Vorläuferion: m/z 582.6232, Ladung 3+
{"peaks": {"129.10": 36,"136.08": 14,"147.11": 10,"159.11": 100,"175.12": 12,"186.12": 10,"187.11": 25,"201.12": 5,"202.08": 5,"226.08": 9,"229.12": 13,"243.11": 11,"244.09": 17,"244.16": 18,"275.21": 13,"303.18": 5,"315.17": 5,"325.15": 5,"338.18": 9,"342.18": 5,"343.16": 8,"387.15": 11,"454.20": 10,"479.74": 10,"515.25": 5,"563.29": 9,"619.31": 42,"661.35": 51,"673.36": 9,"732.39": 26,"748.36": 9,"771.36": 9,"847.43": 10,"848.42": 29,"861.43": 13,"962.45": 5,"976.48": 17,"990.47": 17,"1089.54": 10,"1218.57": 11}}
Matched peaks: 147.11 y1 | 275.21 y2 | 661.35 y6 | 732.39 y7 | 861.43 y8 | 990.47 y9 | 1089.54 y10 | 1218.57 y11 | 187.11 b2 | 315.17 b3 | 129.10 y1-H2O | 159.11 a2 | 201.12 int. VE-CO | 229.12 int. VE | 243.11 int. QN | 325.15 int. NVE-H2O | 342.18 int. VQN | 343.16 int. NVE | 387.15 int. PSSD | 515.25 int. PSSDK
Match: SVQNVEVEEAPSSDKK
Confidence in the match: near certain
Modifications: none | Formula: C72H120N20O30 | Error: -0.1 ppm | Species: Saccharomyces cerevisiae | Observed mass: 1744.848 Da

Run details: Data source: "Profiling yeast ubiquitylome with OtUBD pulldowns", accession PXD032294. Taxonomy: Saccharomyces cerevisiae. Sample details: material: whole cell lysate, affinity pulldown eluate; medium: YPD; time: mid-exponential phase. The digestion used trypsin. Mass spectrometer used: Q Exactive.